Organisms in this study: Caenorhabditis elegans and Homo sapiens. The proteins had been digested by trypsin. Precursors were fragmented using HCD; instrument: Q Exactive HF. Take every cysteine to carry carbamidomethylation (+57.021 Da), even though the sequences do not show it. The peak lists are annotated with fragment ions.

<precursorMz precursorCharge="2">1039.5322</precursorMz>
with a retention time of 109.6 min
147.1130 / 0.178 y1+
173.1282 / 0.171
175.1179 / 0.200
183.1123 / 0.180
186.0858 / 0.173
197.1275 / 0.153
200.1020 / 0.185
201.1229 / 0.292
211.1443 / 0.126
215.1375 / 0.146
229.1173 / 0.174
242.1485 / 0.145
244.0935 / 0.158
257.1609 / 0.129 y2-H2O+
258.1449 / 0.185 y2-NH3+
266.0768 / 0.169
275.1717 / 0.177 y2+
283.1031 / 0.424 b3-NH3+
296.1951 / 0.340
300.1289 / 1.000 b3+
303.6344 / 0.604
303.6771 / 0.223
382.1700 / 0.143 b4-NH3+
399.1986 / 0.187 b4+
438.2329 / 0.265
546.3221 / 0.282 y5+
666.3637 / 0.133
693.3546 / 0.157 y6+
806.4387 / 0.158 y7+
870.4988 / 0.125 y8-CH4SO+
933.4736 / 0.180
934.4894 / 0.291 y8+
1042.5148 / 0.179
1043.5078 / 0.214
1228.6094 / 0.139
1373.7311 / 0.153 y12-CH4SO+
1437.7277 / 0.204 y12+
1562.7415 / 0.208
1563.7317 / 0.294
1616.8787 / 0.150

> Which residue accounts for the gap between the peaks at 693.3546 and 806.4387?
The two peaks differ by 113.0841; this matches leucine or isoleucine (L/I), residue mass 113.0841.

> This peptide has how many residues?
Its length is 18 residues.

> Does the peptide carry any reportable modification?
Yes, the peptide is modified: oxidation on M13.

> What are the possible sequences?
NGQVELNEFLQLM[+15.9949]SAIQK, probability 99%

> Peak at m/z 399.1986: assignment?
m/z 399.1986 is identified as b4+, representing the first 4 residues (NGQV), charge 1+.